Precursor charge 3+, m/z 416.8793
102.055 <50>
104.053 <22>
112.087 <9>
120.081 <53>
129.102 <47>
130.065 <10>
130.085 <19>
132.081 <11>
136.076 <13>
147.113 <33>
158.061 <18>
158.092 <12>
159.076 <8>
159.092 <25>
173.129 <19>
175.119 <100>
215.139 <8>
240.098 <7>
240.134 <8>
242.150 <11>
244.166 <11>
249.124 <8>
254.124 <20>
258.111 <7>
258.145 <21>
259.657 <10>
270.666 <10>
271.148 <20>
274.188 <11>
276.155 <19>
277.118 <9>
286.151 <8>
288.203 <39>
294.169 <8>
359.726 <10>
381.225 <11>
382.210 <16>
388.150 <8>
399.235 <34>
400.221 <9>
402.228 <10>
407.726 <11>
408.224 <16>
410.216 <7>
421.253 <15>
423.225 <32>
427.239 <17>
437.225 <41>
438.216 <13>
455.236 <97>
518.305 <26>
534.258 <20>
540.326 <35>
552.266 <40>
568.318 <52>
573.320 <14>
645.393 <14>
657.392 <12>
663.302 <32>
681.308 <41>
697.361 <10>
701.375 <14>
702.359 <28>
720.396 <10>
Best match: NRPSLEEFEK
Confidence: 99%
Formula: C54H85N15O19 | Source protein: beta-N-acetylhexosaminidase (Amuc_1032, B2UQX3) | Residues: 457-466 | Precursor neutral mass: 1247.616 Da | Order not fixed by the main ion series: N1-R2, P3-S4
Annotated peaks:
  102.055 Imm-E
  112.087 Imm-R-NH3
  120.081 Imm-F
  129.102 y_1-H2O
  130.085 y_1-NH3
  147.113 y_1
  249.124 int EF-CO
  254.124 b_2-NH3
  258.145 y_2-H2O
  271.148 b_2
  276.155 y_2
  277.118 int EF
  423.225 y_3
  427.239 a_4
  437.225 b_4-H2O
  455.236 b_4
  534.258 y_4-H2O
  540.326 a_5
  552.266 y_4
  568.318 b_5
  663.302 y_5-H2O
  681.308 y_5
  697.361 b_6

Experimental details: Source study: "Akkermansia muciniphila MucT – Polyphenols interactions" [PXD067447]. The sample material stems from Akkermansia muciniphila ATCC BAA-835. Sample details: strain: MucT (ATCC BAA-835); material: cells; medium: basal medium; treatment: vehicle control; time: 12 h. Digested with trypsin. Fragmentation was carried out by HCD, with Orbitrap Exploris 480 as the instrument.